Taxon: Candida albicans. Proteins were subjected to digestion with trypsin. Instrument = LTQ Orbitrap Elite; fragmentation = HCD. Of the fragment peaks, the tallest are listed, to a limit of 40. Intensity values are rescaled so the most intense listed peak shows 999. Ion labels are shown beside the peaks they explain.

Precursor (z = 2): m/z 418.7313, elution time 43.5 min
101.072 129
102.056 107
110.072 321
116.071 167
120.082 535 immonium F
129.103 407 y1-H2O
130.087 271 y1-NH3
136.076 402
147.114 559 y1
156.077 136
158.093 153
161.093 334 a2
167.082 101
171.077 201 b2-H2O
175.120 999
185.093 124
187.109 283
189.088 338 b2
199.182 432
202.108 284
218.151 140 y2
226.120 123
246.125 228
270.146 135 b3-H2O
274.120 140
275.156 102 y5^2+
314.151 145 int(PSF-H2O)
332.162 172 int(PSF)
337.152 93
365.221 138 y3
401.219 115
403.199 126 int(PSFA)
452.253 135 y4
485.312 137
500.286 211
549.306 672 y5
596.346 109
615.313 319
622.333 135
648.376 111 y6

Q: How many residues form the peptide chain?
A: It has 8 residues.

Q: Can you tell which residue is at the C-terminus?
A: Lysine [K].

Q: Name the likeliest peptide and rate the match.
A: TSVPSFAK
Estimated probability: 99%

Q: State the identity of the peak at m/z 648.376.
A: m/z: 648.376 | Ion: y6 | Description: the last 6 residues (VPSFAK), charge 1+

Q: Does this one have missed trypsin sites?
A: None were missed.